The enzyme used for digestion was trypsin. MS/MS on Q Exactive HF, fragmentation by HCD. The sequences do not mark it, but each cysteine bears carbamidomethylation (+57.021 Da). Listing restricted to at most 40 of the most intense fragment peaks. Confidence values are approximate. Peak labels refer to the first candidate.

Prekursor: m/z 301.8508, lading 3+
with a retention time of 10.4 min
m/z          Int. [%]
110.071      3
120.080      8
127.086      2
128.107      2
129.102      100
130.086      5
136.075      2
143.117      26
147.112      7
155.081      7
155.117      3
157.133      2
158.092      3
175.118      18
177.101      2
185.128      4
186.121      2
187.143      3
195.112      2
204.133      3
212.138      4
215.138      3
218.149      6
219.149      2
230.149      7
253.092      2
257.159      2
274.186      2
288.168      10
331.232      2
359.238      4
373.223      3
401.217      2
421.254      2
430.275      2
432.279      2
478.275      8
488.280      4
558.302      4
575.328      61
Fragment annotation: 175.118 (y1) | 274.186 (y2) | 421.254 (y3) | 478.275 (y4) | 575.328 (y5) | 288.168 (y5++) | 158.092 (y1-NH3) | 257.159 (y2-NH3) | 558.302 (y5-NH3) | 401.217 (PGFV internal) | 120.080 (Imm-F)
Possible identities:
- VTKPGFVR	confident, 99%
Theoretical neutral mass: 902.5338 Da
Error: -3.6 ppm
Bonds covered: 5 of 7